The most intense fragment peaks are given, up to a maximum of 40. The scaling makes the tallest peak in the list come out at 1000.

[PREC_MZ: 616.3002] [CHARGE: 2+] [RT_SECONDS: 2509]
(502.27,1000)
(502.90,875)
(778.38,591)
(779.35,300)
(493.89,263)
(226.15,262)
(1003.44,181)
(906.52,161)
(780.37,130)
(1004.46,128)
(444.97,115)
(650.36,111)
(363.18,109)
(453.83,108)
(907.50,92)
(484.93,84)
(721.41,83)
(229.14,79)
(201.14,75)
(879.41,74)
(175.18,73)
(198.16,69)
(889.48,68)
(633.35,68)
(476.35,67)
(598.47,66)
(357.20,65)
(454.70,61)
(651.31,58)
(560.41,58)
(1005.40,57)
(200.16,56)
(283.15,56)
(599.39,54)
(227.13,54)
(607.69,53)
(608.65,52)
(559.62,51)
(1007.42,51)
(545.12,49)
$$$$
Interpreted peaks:
- 175.18: y_1
- 363.18: y_3
- 476.35: y_4
- 650.36: y_5
- 721.41: y_6
- 778.38: y_7
- 906.52: y_8
- 453.83: y_8(2+)
- 1003.44: y_9
- 502.27: y_9(2+)
- 229.14: b_2
- 633.35: y_5-NH3
- 889.48: y_8-NH3
- 201.14: a_2
- 651.31: y_5 M+1
- 779.35: y_7 M+1
- 907.50: y_8 M+1
- 1004.46: y_9 M+1
Best candidate: IDPQGAC[+71.0371]IGMR (prob. 90%)
Formula: C50H86N16O16S2
Mass error: +0.8 ppm
Bonds covered: 8 of 10
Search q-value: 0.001
Neutral mass: 1230.586 Da
Stretches of unproven order: I1-D2, G9-M10

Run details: Proteins were proteolysed with trypsin. Data were collected with HCD fragmentation on Orbitrap Fusion. The fragment scans are low resolution (about ±0.5 m/z).